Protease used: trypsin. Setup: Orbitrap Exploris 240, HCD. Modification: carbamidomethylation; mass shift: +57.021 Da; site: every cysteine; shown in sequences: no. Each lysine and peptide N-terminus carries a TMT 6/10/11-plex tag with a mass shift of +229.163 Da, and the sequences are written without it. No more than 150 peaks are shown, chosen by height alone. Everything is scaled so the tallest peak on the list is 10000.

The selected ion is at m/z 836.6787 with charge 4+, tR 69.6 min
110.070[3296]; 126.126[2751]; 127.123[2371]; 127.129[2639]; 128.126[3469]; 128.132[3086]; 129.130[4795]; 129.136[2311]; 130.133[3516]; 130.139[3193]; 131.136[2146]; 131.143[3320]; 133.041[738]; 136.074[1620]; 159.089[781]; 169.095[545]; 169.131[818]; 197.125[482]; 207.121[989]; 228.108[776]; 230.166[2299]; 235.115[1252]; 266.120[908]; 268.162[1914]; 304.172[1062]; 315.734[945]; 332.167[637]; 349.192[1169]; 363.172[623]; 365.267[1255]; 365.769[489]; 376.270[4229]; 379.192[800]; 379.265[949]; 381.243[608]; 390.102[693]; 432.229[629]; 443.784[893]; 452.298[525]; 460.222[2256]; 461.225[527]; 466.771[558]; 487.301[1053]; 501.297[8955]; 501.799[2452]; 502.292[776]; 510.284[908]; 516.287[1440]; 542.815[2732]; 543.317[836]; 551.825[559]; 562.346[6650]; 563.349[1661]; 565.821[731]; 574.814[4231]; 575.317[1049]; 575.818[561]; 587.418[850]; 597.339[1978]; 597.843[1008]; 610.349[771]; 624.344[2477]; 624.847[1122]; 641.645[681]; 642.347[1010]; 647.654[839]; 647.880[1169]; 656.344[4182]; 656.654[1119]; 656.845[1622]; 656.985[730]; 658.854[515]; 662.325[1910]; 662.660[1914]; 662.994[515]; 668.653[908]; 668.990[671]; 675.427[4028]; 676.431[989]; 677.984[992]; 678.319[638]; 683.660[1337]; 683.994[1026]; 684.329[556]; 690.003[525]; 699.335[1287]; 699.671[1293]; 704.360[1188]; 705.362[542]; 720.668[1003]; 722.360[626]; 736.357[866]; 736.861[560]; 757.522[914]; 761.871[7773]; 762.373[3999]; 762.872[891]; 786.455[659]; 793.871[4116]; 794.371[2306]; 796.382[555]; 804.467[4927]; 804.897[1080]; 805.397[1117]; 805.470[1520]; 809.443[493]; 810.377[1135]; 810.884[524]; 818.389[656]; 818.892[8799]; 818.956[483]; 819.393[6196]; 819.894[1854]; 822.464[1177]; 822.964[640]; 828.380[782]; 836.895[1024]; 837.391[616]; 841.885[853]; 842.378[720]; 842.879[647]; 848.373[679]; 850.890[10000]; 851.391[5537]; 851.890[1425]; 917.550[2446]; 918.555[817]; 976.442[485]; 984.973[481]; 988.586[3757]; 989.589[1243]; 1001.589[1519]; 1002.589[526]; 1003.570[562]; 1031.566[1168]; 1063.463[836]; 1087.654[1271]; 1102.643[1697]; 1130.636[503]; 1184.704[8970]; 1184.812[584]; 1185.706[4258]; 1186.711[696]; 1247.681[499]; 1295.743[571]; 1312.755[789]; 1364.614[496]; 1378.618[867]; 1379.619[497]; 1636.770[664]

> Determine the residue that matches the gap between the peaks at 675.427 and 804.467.
The gap is 129.040, which matches glutamate (E), residue mass 129.043.

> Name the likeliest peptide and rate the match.
KAVEDM[Oxidation]YCDNPPHQPVAIELWK (very high)

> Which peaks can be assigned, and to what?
[(110.070, "Imm-H"), (126.126, "tag reporter"), (127.123, "tag reporter"), (127.129, "tag reporter"), (128.126, "tag reporter"), (128.132, "tag reporter"), (129.130, "tag reporter"), (129.136, "tag reporter"), (130.133, "tag reporter"), (130.139, "tag reporter"), (131.136, "tag reporter"), (131.143, "tag reporter"), (133.041, "Imm-C(cam)"), (136.074, "Imm-Y"), (159.089, "Imm-W"), (169.131, "internal PV-CO"), (197.125, "internal PV"), (207.121, "internal PH-CO"), (230.166, "intact tag"), (235.115, "internal PH"), (266.120, "internal HQ"), (268.162, "internal PVA"), (332.167, "internal PPH"), (363.172, "internal PHQ"), (376.270, "y1+"), (379.265, "b3++"), (381.243, "internal PVAI"), (390.102, "internal CDN"), (443.784, "b4++"), (460.222, "internal PPHQ"), (461.225, "internal PPHQ iso1"), (501.297, "b5++"), (501.799, "b5++ iso1"), (510.284, "internal PVAIE"), (562.346, "y2+"), (563.349, "y2+ iso1"), (574.814, "b6++"), (575.317, "b6++ iso1"), (575.818, "b6++ iso2"), (587.418, "b1+"), (647.880, "y9-H2O++"), (656.344, "b7++"), (656.845, "b7++ iso1"), (675.427, "y3+"), (676.431, "y3+ iso1"), (677.984, "b13+++"), (678.319, "b13+++ iso1"), (720.668, "b14+++"), (736.357, "b8++"), (736.861, "b8++ iso1"), (757.522, "b3+"), (786.455, "y4-H2O+"), (793.871, "b9++"), (794.371, "b9++ iso1"), (804.467, "y4+"), (805.470, "y4+ iso1"), (822.464, "y12++"), (822.964, "y12++ iso1"), (841.885, "b10-H2O++"), (850.890, "b10++"), (851.391, "b10++ iso1"), (851.890, "b10++ iso2"), (917.550, "y5+"), (918.555, "y5+ iso1"), (988.586, "y6+"), (989.589, "y6+ iso1"), (1001.589, "b5+"), (1002.589, "b5+ iso1"), (1087.654, "y7+"), (1184.704, "y8+"), (1185.706, "y8+ iso1"), (1186.711, "y8+ iso2"), (1247.681, "b7-CH4SO+"), (1295.743, "y9-NH3+"), (1312.755, "y9+"), (1636.770, "b10-CH4SO+")]